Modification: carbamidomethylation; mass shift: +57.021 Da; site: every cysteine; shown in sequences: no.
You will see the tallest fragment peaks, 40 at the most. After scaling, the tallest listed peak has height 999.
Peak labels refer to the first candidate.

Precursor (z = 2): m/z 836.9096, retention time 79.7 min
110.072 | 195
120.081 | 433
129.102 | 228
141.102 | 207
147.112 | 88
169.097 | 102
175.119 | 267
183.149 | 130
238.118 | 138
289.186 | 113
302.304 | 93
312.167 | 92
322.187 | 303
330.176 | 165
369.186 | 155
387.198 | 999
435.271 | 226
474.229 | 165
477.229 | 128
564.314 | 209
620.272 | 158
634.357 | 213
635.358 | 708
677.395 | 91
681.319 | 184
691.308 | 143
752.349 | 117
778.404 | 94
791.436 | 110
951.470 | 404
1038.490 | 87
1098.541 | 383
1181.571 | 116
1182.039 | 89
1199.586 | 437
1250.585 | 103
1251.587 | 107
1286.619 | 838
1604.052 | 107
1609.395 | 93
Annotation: 175.12: y1 +R; 322.19: y2 +F; 435.27: y3 +I; 564.31: y4 +E; 677.40: y5 +L; 791.44: y6 +N; 951.47: y7 +C; 1098.54: y8 +F; 1199.59: y9 +T; 1286.62: y10 +S; 387.20: b3 +SGK[+114.0429]; 474.23: b4 +S; 1181.57: y9-H2O; 369.19: b3-H2O; 312.17: int K[+114.0429]S-H2O; 330.18: int K[+114.0429]S; 120.08: imm F
Peptide matches:
- SGK[+114.0429]STFCNLEIFR - 0.99
PTMs: a diglycine remnant of ubiquitin on K3; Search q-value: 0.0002; Source protein: Eukaryotic translation initiation factor 3 subunit B (PRT1, A0A0F7SQ31); Protein positions: 432-444; Protein's organism: Phaffia rhodozyma; Measured neutral mass: 1671.805 Da; Order taken from the database: S1-K3

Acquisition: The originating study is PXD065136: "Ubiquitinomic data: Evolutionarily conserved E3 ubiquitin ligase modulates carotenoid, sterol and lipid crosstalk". This one is from Phaffia rhodozyma. Sample details: strain: CBS 6938; genotype: wild type; material: cells; time: 12 h culture; extract: K-ε-GG ubiquitin remnant peptide enrichment. Proteins were proteolysed with trypsin. Instrument and fragmentation method: Q Exactive HF-X, HCD.